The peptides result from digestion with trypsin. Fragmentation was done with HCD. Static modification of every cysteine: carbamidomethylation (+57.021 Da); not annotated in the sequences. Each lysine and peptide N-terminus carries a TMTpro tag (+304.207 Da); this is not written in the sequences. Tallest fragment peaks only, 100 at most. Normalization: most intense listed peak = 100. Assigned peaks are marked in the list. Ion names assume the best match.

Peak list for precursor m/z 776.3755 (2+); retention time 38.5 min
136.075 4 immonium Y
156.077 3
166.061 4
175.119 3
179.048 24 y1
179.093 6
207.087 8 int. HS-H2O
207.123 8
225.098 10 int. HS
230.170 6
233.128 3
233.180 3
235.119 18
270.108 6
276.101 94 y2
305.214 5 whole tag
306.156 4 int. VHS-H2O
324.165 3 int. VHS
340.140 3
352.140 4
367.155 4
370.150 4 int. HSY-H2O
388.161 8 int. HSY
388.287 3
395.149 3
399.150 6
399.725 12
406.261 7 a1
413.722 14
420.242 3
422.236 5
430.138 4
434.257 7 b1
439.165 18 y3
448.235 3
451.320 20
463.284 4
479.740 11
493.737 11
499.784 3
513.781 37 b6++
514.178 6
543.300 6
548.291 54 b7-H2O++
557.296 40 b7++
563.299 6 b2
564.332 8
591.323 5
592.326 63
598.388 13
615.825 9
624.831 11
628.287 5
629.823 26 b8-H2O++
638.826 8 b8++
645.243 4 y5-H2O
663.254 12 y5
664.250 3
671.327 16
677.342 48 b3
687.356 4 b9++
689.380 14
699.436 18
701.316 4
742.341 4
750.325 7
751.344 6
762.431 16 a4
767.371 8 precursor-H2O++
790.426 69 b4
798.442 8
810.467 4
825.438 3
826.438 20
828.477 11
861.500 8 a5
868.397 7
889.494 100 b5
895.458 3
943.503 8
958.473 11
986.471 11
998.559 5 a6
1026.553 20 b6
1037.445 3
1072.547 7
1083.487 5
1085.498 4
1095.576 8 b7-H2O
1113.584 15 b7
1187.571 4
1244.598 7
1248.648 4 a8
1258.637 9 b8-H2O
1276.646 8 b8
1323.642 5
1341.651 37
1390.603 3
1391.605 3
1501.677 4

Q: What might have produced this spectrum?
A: EENIVHSYPC
Est. probability: 99%
Close rivals: none in contention

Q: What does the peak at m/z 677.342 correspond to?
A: The peak at m/z 677.342 is assigned to b3, which represents the first 3 residues (EEN), charge 1+.

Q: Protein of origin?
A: Isoleucine--tRNA ligase, mitochondrial (Iars2, Q8BIJ6), residues 456 to 465.

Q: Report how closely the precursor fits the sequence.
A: Against the calculated m/z of 776.3753, the error is +0.3 ppm.